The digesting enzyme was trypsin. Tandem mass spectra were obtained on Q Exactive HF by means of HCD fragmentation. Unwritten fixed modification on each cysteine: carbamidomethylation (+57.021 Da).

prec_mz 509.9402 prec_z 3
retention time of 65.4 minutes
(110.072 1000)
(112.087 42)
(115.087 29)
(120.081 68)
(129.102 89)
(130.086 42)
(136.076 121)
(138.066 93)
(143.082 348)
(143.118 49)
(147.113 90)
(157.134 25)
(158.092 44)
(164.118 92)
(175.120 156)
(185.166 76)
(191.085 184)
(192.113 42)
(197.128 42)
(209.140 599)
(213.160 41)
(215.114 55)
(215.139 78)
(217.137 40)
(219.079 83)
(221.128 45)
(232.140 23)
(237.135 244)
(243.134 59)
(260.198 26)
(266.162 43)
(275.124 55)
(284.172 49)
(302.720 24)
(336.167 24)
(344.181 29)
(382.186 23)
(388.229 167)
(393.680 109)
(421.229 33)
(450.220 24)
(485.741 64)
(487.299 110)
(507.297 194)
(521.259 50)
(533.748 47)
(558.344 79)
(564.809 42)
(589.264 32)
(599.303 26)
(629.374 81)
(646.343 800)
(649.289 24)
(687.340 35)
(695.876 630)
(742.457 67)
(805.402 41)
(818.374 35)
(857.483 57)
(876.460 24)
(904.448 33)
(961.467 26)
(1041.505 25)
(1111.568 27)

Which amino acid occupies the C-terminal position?
Residue: arginine (R).

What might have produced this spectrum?
HVYDRDLAAVGVGR
Estimated confidence: 99%

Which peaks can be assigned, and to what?
175.120 [y1] | 232.140 [y2] | 388.229 [y4] | 487.299 [y5] | 629.374 [y7] | 742.457 [y8] | 857.483 [y9] | 507.297 [y10(2+)] | 564.809 [y11(2+)] | 646.343 [y12(2+)] | 695.876 [y13(2+)] | 237.135 [b2] | 336.167 [b5(2+)] | 393.680 [b6(2+)] | 450.220 [b7(2+)] | 485.741 [b8(2+)] | 1041.505 [b9] | 521.259 [b9(2+)] | 599.303 [b11(2+)] | 158.092 [y1-NH3] | 215.114 [y2-NH3] | 382.186 [b3-H2O] | 209.140 [a2] | 115.087 [int AA-CO] | 143.082 [int AA] | 110.072 [immonium H] | 112.087 [immonium R-NH3] | 136.076 [immonium Y]

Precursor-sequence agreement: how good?
By calculation the m/z is 509.9391, which means an error of +2.2 ppm.

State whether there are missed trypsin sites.
The sequence shows 1: after R5.

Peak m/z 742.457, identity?
The signal at m/z 742.457 is annotated y8: the last 8 residues (LAAVGVGR), charge 1+.